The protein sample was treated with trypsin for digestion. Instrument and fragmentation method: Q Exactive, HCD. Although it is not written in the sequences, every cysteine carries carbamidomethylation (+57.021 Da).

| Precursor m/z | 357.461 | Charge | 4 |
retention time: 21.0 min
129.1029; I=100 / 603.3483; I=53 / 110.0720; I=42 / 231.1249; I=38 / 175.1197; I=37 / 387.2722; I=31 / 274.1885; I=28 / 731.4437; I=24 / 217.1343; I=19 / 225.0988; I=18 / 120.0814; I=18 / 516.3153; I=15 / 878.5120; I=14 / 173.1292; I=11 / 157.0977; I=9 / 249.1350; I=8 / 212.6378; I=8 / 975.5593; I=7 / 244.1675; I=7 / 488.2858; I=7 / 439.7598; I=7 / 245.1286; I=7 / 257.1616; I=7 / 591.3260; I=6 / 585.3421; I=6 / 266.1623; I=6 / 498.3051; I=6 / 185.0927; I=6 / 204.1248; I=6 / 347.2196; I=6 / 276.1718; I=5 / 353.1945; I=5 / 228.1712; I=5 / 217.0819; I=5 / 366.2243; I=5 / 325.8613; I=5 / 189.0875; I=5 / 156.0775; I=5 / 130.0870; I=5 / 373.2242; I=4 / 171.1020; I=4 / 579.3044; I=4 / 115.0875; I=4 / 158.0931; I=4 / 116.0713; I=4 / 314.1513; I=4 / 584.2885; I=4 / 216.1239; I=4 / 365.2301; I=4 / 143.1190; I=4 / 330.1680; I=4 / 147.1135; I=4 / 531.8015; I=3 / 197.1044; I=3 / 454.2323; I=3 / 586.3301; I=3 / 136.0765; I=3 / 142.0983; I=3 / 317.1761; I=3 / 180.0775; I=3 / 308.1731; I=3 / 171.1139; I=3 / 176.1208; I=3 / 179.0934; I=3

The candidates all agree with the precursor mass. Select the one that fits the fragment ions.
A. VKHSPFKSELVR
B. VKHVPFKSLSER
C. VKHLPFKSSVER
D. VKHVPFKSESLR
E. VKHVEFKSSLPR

A fits best.

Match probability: 99%
Fragment assignments: 175.1197: y1 | 274.1885: y2 | 387.2722: y3 | 516.3153: y4 | 603.3483: y5 | 731.4437: y6 | 366.2243: y6++ | 878.5120: y7 | 439.7598: y7++ | 975.5593: y8 | 488.2858: y8++ | 325.8613: y8+++ | 531.8015: y9++ | 228.1712: b2 | 365.2301: b3 | 158.0931: y1-NH3 | 257.1616: y2-NH3 | 498.3051: y4-H2O | 585.3421: y5-H2O | 591.3260: y10-H2O++ | 347.2196: b3-H2O | 157.0977: internal SP-CO | 185.0927: internal SP | 189.0875: internal SE-CO | 197.1044: internal HS-CO | 217.0819: internal SE | 217.1343: internal PF-CO | 225.0988: internal HS | 245.1286: internal PF | 266.1623: internal KH | 276.1718: internal FK | 330.1680: internal SEL | 353.1945: internal KHS | 373.2242: internal PFK | 110.0720: imm H | 120.0814: imm F | 176.1208: y1 M+1